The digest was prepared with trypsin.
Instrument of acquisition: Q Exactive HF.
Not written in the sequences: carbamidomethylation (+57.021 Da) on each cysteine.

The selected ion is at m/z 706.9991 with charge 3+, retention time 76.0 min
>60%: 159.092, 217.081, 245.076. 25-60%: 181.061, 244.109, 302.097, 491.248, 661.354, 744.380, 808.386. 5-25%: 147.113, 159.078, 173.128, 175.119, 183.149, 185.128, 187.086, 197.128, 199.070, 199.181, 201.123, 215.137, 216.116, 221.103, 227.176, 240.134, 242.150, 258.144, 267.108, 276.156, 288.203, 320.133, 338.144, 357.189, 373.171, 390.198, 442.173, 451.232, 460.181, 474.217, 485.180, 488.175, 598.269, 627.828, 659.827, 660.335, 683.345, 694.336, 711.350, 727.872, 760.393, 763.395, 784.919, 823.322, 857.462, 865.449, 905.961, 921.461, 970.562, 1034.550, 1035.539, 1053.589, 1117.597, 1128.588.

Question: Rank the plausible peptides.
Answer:
- DEGWLAEHM[Oxidation]LIM[Oxidation]GLTNEK, 0.99

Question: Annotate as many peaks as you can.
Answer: 147.113: y1+ | 276.156: y2+ | 390.198: y3+ | 491.248: y4+ | 661.354: y6+ | 808.386: y7+ | 921.461: y8+ | 1034.550: y9+ | 659.827: y11++ | 245.076: b2+ | 302.097: b3+ | 488.175: b4+ | 258.144: y2-H2O+ | 373.171: y3-NH3+ | 187.086: y3-NH3++ | 474.217: y4-NH3+ | 1117.597: y10-CH4SO+ | 627.828: y11-CH4SO++ | 217.081: a2+ | 460.181: a4+ | 185.128: internal LA | 197.128: internal LT-H2O | 199.181: internal LI-CO | 215.137: internal LT | 227.176: internal LI | 244.109: internal GW | 267.108: internal EH | 320.133: internal AEH-H2O | 338.144: internal AEH | 357.189: internal GWL | 451.232: internal LAEH | 485.180: internal AEHM[Oxidation] | 159.092: immonium W | 660.335: y11++ iso1

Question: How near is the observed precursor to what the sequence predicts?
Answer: With a calculated m/z of 706.9993, the error comes to -0.3 ppm.

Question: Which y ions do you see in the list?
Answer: y1, y2, y3, y4, y6, y7, y8, y9 and y11.

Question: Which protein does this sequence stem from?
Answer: phosphoenolpyruvate carboxykinase (GTP) (DPMN_174514, A0A9D4E6I1), residues 277 to 294.